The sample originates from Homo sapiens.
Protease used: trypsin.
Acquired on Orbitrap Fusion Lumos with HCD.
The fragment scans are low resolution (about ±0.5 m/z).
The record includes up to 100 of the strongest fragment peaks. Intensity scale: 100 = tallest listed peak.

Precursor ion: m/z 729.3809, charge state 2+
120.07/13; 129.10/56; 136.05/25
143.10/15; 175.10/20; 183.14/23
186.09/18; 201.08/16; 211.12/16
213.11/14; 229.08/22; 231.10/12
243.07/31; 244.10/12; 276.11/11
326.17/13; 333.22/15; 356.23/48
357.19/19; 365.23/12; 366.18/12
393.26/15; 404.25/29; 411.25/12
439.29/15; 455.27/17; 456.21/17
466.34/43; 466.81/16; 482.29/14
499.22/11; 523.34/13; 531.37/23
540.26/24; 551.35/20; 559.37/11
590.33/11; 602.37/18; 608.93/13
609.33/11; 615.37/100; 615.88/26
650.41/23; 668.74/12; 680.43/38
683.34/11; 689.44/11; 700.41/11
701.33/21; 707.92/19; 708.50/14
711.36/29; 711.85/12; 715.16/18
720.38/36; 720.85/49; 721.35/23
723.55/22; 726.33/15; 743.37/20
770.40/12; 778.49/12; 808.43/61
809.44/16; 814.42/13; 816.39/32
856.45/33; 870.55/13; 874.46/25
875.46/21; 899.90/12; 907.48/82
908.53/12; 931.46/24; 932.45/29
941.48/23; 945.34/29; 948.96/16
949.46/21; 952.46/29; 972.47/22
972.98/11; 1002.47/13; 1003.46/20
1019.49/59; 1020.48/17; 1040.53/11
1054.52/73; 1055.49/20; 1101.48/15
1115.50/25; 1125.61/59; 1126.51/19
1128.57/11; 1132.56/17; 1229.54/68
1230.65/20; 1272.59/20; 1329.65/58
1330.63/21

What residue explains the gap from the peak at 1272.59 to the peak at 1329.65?
Delta = 57.06; match: glycine (G) (residue mass 57.02).

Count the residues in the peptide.
The peptide has 12 residues.

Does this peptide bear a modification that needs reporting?
None.

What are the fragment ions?
y1 175.10 | y5 680.43 | y6 808.43 | y7 907.48 | y8 1054.52 | y9 1125.61 | y10 1272.59 | y11 1329.65 | b2 186.09 | b3 333.22 | b4 404.25 | b5 551.35 | b6 650.41 | b7 778.49 | b8 941.48 | b9 1040.53 | a5 523.34 | parent-H2O++ 720.85 | imm. F 120.07 | imm. Y 136.05 | y6 isotope 809.44 | y7 isotope 908.53 | y8 isotope 1055.49 | y9 isotope 1126.51 | y11 isotope 1330.63

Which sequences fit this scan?
KGFAFVQYVNER
Chance of being right: 0.99